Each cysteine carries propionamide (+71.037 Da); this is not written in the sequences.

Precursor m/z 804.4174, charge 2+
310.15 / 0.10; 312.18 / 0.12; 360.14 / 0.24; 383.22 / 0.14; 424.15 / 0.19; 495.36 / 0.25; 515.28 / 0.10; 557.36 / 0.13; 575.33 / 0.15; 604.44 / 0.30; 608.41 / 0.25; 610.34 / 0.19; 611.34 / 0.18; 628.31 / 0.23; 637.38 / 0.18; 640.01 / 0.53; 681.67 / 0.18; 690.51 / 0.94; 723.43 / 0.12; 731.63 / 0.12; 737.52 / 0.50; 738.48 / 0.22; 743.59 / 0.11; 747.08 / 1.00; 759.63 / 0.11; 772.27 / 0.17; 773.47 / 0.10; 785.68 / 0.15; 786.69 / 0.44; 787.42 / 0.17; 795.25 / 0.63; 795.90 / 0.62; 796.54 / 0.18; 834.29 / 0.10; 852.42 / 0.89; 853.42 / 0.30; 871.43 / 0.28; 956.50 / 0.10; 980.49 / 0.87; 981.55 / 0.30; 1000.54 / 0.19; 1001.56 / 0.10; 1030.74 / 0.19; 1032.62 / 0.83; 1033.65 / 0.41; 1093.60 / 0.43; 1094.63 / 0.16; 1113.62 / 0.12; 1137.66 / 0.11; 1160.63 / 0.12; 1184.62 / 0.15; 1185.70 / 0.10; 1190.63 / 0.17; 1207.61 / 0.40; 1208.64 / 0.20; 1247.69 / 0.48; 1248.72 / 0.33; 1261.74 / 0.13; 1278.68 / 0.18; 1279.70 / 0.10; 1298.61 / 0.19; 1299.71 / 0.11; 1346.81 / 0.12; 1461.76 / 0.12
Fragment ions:
m/z 310.15: y2 +YK
m/z 424.15: y3 +N
m/z 495.36: y4 +A
m/z 608.41: y5 +L
m/z 737.52: y6 +E
m/z 852.42: y7 +D
m/z 980.49: y8 +K
m/z 1093.60: y9 +L
m/z 1207.61: y10 +N
m/z 604.44: y10²⁺
m/z 1278.68: y11 +A
m/z 640.01: y11²⁺
m/z 690.51: y12²⁺ +T
m/z 747.08: y13²⁺ +L
m/z 515.28: b5
m/z 628.31: b6 +L
m/z 871.43: b8 +KD
m/z 1000.54: b9 +E
m/z 1113.62: b10 +L
m/z 557.36: b10²⁺
m/z 1184.62: b11 +A
m/z 1298.61: b12 +N
m/z 1461.76: b13 +Y
m/z 1190.63: y10-NH3
m/z 312.18: b3-H2O
m/z 383.22: b4-H2O
m/z 610.34: b6-H2O
m/z 795.25: precursor-H2O²⁺
m/z 738.48: y6 13C
m/z 981.55: y8 13C
m/z 1001.56: b9 13C
m/z 1094.63: y9 13C
m/z 1185.70: b11 13C
m/z 1208.64: y10 13C
m/z 1279.70: y11 13C
m/z 1299.71: b12 13C
Possible identities:
1. DLTANLKDELANYK, probability 99%
Modified residues: none
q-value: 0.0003

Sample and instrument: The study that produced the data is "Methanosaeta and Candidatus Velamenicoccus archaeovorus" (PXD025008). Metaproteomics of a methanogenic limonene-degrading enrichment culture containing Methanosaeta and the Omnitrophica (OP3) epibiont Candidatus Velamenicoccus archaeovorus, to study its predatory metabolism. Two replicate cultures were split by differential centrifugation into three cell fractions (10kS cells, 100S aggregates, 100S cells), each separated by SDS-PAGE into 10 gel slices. Digestion protease: trypsin. The fragmentation method was CID, and the measurements were made on LTQ Orbitrap Velos. MS2 resolution: low (0.5 m/z tolerance).